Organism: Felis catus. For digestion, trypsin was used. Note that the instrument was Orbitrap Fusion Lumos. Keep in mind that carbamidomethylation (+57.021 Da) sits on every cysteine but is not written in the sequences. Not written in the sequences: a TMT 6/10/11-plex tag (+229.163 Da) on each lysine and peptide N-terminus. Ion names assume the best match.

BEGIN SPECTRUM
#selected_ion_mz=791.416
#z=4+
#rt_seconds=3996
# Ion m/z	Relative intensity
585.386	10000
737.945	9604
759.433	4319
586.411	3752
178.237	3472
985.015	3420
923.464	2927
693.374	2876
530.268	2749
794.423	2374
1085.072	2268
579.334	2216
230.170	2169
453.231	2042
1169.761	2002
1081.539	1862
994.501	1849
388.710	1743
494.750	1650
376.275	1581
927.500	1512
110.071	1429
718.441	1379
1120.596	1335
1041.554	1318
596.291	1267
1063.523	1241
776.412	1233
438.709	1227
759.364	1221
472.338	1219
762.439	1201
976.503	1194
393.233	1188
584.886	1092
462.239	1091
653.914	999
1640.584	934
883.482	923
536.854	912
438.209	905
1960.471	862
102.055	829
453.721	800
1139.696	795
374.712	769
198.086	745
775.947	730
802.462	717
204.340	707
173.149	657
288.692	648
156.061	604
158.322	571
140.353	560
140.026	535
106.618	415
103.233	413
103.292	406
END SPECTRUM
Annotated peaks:
  376.275 y(1)
  586.411 y(3)
  472.338 y(4)++
  536.854 y(5)++
  1169.761 y(6)
  585.386 y(6)++
  653.914 y(7)++
  718.441 y(8)++
  775.947 y(9)++
  927.500 y(12)++
  985.015 y(13)++
  1041.554 y(14)++
  1085.072 y(15)++
  1120.596 y(16)++
  393.233 b(1)
  579.334 b(3)
  693.374 b(4)
  794.423 b(5)
  923.464 b(6)
  994.501 b(7)
  1081.539 b(8)
  776.412 b(5)-H2O
  1063.523 b(8)-H2O
  102.055 imm E
  110.071 imm H
  230.170 cleaved tag
Peptide call: YSVNTEASLDSTDDEHPEKPIK
Certainty: 0.99
Modified residues: only the fixed ones
Elemental formula: C129[13C]12H223N30[15N]3O48
Calculated mass: 3161.6337 Da
Backbone bonds with an ion: 17 of 21
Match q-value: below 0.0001
Source protein: Protein odr-4 homolog (ODR4, A0ABI7WAN0)
Residues: 403-424
Order taken from the database: S2-V3, S11-D13, P20-I21